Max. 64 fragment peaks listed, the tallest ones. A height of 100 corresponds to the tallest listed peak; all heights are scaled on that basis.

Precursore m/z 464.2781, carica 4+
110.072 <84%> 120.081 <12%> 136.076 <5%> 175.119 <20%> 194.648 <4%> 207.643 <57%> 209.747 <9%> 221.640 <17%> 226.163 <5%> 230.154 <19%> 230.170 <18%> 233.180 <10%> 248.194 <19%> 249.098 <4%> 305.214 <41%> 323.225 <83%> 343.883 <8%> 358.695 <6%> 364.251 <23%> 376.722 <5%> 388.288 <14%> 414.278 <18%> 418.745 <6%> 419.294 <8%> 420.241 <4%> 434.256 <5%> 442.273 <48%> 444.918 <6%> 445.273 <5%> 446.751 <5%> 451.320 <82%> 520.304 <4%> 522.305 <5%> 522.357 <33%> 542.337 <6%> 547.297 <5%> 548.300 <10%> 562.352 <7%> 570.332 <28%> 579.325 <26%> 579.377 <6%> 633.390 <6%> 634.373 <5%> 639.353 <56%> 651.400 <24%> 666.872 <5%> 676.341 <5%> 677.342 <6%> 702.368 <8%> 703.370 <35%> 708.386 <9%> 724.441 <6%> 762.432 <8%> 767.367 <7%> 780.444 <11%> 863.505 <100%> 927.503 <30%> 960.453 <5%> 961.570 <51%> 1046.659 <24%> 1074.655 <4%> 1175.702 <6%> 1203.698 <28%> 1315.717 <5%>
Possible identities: {"QK[TMTpro]TVAELEAEK[TMTpro]": 0.90}
Calculated monoisotopic mass: 1853.0755 Da | Precursor mass error: +4.2 ppm | Cleavages seen: 6 of 10 | Source protein: NAD(P) transhydrogenase, mitochondrial (NNT, A0A9F3W2A8) | Location: 321-331 | Taxon: Python bivittatus | Neutral mass: 1853.083 Da | Residues the ladder does not order: K2-V4, A5-E6, A9-E10
Ions assigned: [(451.320, "y1"), (226.163, "y1^2"), (651.400, "y3"), (780.444, "y4"), (547.297, "y7^2"), (863.505, "y10^2"), (961.570, "b6"), (1074.655, "b7"), (1203.698, "b8"), (562.352, "y2-18"), (633.390, "y3-18"), (634.373, "y3-17"), (762.432, "y4-18"), (1046.659, "a7"), (1175.702, "a8"), (305.214, "whole tag")]

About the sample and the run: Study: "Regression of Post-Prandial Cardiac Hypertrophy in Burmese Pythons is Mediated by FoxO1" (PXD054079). Species: Python bivittatus. Experimental condition: material: heart ventricle tissue; mixed: pooled feeding timepoints (TMT multiplex). Peptides were produced with trypsin as the protease. Analysis was carried out on Q Exactive HF-X. Multiply charged fragments may be listed at their singly charged m/z, since the data were charge-deconvoluted.